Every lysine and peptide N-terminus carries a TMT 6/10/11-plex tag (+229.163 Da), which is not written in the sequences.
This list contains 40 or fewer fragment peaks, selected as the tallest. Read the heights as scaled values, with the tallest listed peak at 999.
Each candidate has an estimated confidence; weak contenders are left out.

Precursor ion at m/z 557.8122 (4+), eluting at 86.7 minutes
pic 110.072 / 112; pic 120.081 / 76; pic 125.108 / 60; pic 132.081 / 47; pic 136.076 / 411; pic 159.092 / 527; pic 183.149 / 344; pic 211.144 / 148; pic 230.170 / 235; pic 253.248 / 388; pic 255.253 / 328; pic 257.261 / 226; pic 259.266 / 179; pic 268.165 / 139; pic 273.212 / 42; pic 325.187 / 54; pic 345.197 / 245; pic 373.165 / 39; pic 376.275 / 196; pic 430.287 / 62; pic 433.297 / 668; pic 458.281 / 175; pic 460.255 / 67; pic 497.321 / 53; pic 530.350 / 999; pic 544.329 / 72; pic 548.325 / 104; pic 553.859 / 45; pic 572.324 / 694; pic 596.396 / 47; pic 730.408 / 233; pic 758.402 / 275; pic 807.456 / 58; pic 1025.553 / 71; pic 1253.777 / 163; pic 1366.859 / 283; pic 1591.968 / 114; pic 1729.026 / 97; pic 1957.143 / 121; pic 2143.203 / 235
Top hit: DINWPLGWPIGGYPGK
Match probability: 0.99
Modifications: only the fixed ones
Molecular formula: C102[13C]8H160N22[15N]2O25
Error: +0.1 ppm
Matched intensity: 66%
Backbone bonds with an ion: 9 of 15
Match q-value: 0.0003
Observed mass: 2227.220 Da
Residues the ladder does not order: P5-G7, W8-I10, G11-Y13
Ion assignments: [(530.350, "y3"), (572.324, "b3"), (433.297, "y2"), (159.092, "immonium W"), (136.076, "immonium Y"), (183.149, "int PL-CO"), (758.402, "b4"), (345.197, "b1"), (230.170, "tag ion"), (730.408, "a4"), (376.275, "y1"), (458.281, "b2"), (211.144, "int PL"), (268.165, "int PLG"), (544.329, "a3"), (1025.553, "b7"), (430.287, "a2"), (807.456, "y6"), (325.187, "int PIGG")]

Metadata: The biological source of the sample is Lathyrus oleraceus subsp. oleraceus. Sample details: material: seed protein isolate. The proteins had been digested by trypsin. The instrument used was Q Exactive.